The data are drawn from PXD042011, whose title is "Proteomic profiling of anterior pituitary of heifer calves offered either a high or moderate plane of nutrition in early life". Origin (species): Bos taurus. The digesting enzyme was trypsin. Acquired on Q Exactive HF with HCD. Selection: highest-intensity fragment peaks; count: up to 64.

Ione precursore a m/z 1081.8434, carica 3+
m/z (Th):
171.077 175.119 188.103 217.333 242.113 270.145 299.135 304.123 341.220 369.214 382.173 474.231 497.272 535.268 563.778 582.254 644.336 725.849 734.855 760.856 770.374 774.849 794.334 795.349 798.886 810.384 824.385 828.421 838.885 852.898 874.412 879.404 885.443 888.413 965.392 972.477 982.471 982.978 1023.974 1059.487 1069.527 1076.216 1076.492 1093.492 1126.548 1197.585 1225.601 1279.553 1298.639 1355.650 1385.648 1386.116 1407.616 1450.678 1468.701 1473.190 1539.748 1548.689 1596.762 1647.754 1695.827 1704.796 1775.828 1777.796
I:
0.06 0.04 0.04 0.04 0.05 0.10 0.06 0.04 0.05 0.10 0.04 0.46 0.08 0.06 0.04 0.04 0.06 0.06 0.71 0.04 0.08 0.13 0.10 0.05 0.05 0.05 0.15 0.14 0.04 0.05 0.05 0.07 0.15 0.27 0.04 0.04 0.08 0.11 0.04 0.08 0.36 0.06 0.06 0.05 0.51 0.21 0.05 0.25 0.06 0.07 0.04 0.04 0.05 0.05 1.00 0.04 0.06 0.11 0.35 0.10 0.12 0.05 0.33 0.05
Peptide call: GPSGP(ox)P(ox)GPDGNKGEP(ox)GVVGAP(ox)GTAGPSGPSGLP(ox)GER [tentative, 60%] / GPSGPP(ox)GP(ox)DGNKGEP(ox)GVVGAP(ox)GTAGPSGPSGLP(ox)GER [doubtful, 10%] / another sequence or form [doubtful, 30%]
Too few site-determining ions to place the modification firmly.
What each peak is (first sequence):
* 171.077 = internal-GP(ox)
* 175.119 = y1
* 242.113 = b3
* 270.145 = internal-P(ox)GV
* 299.135 = b4
* 369.214 = internal-P(ox)GVV
* 474.231 = y4
* 497.272 = internal-P(ox)GVVGA
* 535.268 = y11²⁺
* 563.778 = y12²⁺
* 582.254 = b7
* 644.336 = y6
* 725.849 = y16-H2O²⁺
* 734.855 = y16²⁺
* 770.374 = y17²⁺
* 774.849 = b17²⁺
* 794.334 = b9
* 798.886 = y18²⁺
* 824.385 = b18²⁺
* 828.421 = y8
* 852.898 = b19²⁺
* 879.404 = b20-H2O²⁺
* 885.443 = y9
* 888.413 = b20²⁺
* 965.392 = b11
* 972.477 = y10
* 982.978 = y22²⁺
* 1023.974 = b23²⁺
* 1059.487 = b24²⁺
* 1069.527 = y11
* 1093.492 = b12
* 1126.548 = y12
* 1197.585 = y13
* 1225.601 = y27²⁺
* 1279.553 = b14
* 1298.639 = y14
* 1355.650 = y15
* 1385.648 = b32²⁺
* 1468.701 = y16
* 1473.190 = y32²⁺
* 1539.748 = y17
* 1548.689 = b17
* 1596.762 = y18
* 1647.754 = b18
* 1695.827 = y19
* 1704.796 = b19
* 1775.828 = b20